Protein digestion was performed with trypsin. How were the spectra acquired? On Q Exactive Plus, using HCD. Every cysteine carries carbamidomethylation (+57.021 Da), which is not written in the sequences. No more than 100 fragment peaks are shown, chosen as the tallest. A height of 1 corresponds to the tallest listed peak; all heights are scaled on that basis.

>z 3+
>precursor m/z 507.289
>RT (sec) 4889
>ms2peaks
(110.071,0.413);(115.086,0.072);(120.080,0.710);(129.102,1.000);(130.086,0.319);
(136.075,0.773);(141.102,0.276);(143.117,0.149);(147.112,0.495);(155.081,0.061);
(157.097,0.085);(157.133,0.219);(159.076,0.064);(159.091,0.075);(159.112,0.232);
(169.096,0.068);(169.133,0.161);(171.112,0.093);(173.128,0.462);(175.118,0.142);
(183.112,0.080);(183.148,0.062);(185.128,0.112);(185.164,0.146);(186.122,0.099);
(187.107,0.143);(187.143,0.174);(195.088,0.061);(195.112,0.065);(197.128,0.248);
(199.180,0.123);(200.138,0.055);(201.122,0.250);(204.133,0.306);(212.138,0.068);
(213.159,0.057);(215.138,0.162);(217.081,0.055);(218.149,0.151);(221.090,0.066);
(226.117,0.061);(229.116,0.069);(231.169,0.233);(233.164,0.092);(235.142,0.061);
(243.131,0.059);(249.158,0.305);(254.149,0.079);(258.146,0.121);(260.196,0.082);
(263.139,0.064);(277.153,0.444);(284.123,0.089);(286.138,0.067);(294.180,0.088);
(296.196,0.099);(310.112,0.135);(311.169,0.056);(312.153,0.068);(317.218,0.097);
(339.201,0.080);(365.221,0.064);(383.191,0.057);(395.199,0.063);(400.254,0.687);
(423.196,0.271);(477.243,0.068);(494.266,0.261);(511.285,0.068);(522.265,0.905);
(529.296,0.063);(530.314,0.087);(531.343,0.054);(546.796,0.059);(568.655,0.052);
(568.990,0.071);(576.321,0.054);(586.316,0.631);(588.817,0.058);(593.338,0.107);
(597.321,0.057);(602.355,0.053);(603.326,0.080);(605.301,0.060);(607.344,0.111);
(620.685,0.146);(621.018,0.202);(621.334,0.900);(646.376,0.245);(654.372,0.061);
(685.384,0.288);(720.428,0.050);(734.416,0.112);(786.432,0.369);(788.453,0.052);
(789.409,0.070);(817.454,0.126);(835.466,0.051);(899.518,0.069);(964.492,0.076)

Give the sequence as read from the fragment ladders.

Precursor neutral mass is 1518.845 Da (m/z 507.289, charge state 3+).

The y-ion series, read from the C-terminus, with a start of 19.018 (water plus a proton):
y1 147.112: +128.094 = K
y2 204.133: +57.021 = G
y4 400.254: +196.121 = a mass that would fit P + V
y5 529.296: +129.042 = E
y6 586.316: +57.020 = G
y7 685.384: +99.068 = V
y8 786.432: +101.048 = T
y9 899.518: +113.086 = L/I
From the last y ion to the whole peptide (MH+): 620.33 = residues left unassigned

b ions in order from the N-terminus, measured from a proton (1.007):
b2 195.088: +194.081 = a mass that would fit G + H
b3 310.112: +115.024 = D
b4 423.196: +113.084 = L/I
b5 522.265: +99.069 = V
b6 621.334: +99.069 = V
b7 734.416: +113.082 = L/I
b8 835.466: +101.050 = T

What the steps support is [194.081 Da]DLVVLTVGE[196.121 Da]GK; they leave the rest open. L stands for leucine or isoleucine, which have the same mass.

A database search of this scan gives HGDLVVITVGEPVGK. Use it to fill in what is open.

Gap 194.081 -> HG (194.080)
Gap 196.121 -> PV (196.121)
Calculated mass 1518.841 Da; observed 1518.845 Da.

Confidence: confident, 99%
Assignments: 147.112 -> y1, 204.133 -> y2, 400.254 -> y4, 529.296 -> y5, 586.316 -> y6, 685.384 -> y7, 786.432 -> y8, 899.518 -> y9, 195.088 -> b2, 310.112 -> b3, 423.196 -> b4, 522.265 -> b5, 621.334 -> b6, 311.169 -> b6^2+, 734.416 -> b7, 835.466 -> b8, 129.102 -> y1-18, 130.086 -> y1-17, 186.122 -> y2-18, 187.107 -> y2-17, 511.285 -> y5-18, 654.372 -> y13-18^2+, 603.326 -> b6-18, 817.454 -> b8-18, 395.199 -> a4, 494.266 -> a5, 593.338 -> a6, 254.149 -> internal PVG, 258.146 -> internal TVG, 284.123 -> internal GEP, 286.138 -> internal GDL, 383.191 -> internal VGEP, 110.071 -> imm. H